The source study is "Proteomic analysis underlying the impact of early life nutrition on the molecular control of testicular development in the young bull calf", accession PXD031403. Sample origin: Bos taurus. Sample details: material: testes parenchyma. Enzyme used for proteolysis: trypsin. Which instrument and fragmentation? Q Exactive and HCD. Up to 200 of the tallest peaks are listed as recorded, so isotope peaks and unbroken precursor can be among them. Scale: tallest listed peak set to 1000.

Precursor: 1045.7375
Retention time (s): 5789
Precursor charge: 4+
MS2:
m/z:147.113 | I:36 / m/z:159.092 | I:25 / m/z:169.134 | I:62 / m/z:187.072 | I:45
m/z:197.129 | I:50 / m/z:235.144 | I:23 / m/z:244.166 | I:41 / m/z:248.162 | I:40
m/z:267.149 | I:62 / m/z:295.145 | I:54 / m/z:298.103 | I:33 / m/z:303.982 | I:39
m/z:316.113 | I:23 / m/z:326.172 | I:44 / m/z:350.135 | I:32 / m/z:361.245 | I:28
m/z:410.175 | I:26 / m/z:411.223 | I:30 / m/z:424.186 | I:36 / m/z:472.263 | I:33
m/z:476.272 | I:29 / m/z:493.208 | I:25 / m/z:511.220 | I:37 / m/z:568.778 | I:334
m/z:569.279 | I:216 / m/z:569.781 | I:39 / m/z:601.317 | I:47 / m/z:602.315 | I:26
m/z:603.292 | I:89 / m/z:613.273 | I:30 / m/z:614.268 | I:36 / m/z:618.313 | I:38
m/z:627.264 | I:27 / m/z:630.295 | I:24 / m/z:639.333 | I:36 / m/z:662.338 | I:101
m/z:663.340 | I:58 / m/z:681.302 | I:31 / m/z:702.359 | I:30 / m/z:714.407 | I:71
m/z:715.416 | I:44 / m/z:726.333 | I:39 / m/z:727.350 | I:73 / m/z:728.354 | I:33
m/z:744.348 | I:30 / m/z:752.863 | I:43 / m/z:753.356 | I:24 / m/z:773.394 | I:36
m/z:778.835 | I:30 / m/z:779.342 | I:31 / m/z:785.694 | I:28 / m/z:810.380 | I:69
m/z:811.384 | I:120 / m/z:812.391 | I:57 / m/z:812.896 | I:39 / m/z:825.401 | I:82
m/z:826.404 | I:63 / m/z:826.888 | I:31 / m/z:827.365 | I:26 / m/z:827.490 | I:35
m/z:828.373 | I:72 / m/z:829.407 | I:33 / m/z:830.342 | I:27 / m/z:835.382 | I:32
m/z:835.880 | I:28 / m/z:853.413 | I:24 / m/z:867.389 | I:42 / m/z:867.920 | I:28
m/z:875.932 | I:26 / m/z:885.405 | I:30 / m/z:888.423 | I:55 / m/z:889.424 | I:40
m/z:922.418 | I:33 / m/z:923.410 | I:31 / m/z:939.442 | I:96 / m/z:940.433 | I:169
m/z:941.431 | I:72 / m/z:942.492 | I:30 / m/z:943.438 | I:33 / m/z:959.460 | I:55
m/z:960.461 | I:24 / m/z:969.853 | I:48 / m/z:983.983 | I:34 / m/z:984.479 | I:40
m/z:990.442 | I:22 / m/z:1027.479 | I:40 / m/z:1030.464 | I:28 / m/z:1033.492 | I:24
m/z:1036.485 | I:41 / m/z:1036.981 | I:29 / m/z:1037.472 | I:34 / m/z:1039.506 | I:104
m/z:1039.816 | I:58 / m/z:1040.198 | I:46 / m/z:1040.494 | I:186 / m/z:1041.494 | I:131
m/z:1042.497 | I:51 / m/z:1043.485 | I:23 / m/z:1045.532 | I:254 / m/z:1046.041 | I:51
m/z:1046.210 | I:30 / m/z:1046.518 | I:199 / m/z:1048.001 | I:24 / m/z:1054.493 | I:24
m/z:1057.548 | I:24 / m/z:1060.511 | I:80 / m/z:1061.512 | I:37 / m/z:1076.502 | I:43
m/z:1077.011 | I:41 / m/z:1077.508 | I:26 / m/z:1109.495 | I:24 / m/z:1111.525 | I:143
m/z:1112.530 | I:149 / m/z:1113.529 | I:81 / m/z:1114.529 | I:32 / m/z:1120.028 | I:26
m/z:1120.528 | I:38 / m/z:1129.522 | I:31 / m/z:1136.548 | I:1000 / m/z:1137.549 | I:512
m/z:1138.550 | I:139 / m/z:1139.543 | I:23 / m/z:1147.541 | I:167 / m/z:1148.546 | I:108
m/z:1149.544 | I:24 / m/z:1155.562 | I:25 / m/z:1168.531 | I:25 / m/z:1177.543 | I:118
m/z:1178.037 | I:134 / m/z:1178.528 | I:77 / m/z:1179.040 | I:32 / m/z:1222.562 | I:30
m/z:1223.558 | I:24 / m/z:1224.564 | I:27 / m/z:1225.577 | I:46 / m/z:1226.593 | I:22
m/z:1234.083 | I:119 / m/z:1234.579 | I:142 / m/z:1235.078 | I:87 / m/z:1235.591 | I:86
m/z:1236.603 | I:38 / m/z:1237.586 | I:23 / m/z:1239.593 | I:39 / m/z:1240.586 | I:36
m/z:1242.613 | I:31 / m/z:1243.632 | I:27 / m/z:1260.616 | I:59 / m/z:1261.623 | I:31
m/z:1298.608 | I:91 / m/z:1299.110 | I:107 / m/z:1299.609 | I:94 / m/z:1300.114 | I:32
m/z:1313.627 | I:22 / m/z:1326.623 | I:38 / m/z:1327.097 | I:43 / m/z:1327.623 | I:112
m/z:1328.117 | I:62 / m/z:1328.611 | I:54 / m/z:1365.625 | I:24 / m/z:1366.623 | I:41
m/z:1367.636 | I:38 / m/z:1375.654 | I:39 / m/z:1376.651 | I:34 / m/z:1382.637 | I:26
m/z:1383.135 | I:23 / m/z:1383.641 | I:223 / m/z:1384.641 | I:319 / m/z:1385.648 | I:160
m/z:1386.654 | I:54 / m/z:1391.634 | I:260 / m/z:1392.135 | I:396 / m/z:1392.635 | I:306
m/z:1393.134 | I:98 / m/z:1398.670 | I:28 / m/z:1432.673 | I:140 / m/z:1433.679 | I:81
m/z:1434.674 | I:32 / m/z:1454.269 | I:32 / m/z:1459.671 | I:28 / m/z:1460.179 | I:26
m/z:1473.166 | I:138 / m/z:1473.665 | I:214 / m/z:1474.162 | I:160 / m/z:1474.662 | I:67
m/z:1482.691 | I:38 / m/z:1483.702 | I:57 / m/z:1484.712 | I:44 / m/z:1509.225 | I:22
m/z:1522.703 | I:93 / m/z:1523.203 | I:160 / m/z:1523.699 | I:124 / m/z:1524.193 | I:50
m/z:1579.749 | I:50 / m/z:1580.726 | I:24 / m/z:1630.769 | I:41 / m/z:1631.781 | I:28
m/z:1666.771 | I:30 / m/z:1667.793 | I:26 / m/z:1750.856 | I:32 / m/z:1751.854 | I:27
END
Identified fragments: 1136.55 is y10, 1137.55 is y10 iso1, 1392.14 is b26++ iso1, 568.78 is y10++, 1392.64 is b26++ iso2, 1391.63 is b26++, 569.28 is y10++ iso1, 1473.67 is b27++ iso1, 940.43 is y8, 1474.16 is b27++ iso2, 1523.20 is b28++ iso1, 1111.53 is b21-NH3++, 1234.58 is b23++ iso1, 1138.55 is y10 iso2, 1473.17 is b27++, 1178.04 is b22++ iso1, 1523.70 is b28++ iso2, 811.38 is y7, 1234.08 is b23++, 1177.54 is b22++, 1299.11 is b24++ iso1, 1039.51 is y9, 1393.13 is b26++ iso3, 1299.61 is b24++ iso2, 1522.70 is b28++, 1298.61 is b24++, 1235.08 is b23++ iso2, 727.35 is b7, 941.43 is y8 iso1, 810.38 is b8-H2O, 1474.66 is b27++ iso3, 169.13 is internal VP-CO, 812.39 is y7 iso1, 197.13 is internal VP, 1524.19 is b28++ iso3, 1225.58 is b12, 187.07 is internal EG, 326.17 is internal PVE, 1076.50 is b20++, 1327.10 is b25++, 1077.01 is b20++ iso1, 1036.49 is b10-H2O, 569.78 is y10++ iso2, 618.31 is y11++, 1120.53 is b21++ iso1, 639.33 is y5, 147.11 is y1, 614.27 is b6, 728.35 is b7 iso1, 298.10 is internal EGE-H2O, 922.42 is y8-H2O, 350.14 is internal GEY, 1300.11 is b24++ iso3, 835.38 is b16++, 779.34 is b15++ iso1, 923.41 is y8-NH3, 411.22 is y3, 613.27 is b12++, 778.84 is b15++, 835.88 is b16++ iso1, 1398.67 is y12, 627.26 is internal PVEGDE, 1120.03 is b21++, 1382.64 is b26-H2O++, 410.18 is b4, 1077.51 is b20++ iso2, 1168.53 is b11, 1054.49 is b10, 1383.14 is b26-H2O++ iso1, 316.11 is internal EGE
Peptide: SQGHGFITPENGSEDIFVHVSDIEGEYVPVEGDEVTYK
How sure: very high, 98%
Next best: none
PTMs: none | Calculated monoisotopic mass: 4178.9233 Da | Share of listed intensity explained: 52% | Bonds covered: 23 of 37 | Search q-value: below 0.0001 | Protein's organism: Bos taurus | Observed mass: 4178.921 Da | Residues whose order the peaks leave open: S1-H4, G5-F6, T8-E10, S13-D15, F17-V20, G32-D33, E34-V35, T36-Y37
Probably co-isolated: LTKEEILDNWNM(ox)FVGSQATNYGEDLTK [z=3] - 248.16 is y2, 361.25 is y3, 476.27 is y4, 601.32 is b5, 662.34 is y6, 714.41 is b6, 825.40 is y7, 827.49 is b7, 939.44 is y8, 1040.49 is y9, 1239.59 is y11, 1326.62 is y12, 1383.64 is y13